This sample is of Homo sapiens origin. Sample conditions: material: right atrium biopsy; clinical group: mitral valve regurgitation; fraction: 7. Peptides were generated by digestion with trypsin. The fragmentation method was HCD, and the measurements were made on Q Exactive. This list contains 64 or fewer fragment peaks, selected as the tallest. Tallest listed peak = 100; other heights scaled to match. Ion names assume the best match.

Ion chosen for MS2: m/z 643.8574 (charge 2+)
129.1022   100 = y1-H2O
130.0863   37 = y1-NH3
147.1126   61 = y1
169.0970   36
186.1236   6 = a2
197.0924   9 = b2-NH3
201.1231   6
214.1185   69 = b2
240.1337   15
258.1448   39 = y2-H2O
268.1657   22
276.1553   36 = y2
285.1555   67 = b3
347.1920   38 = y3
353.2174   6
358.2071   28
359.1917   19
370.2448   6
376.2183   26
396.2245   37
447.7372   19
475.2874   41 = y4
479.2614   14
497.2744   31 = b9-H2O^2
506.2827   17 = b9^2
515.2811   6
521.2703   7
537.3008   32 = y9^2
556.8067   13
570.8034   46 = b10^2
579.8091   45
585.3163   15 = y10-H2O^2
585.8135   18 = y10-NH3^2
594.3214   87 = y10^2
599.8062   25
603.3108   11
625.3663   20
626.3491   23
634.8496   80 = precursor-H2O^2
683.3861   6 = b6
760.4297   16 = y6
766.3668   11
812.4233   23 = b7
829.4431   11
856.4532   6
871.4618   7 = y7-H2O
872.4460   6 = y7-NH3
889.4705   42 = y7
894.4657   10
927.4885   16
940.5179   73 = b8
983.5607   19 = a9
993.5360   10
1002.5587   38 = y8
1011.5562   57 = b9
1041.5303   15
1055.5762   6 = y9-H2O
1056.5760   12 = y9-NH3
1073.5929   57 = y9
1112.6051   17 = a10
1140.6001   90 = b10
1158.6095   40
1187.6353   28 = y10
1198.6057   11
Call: VNAIEREKAEK [very strong, 99%]
PTMs: none
Formula: C54H95N17O19
Calculated mass: 1285.6990 Da
Mass error: +1.0 ppm
Backbone bonds with an ion: 10 of 10
Measured neutral mass: 1285.700 Da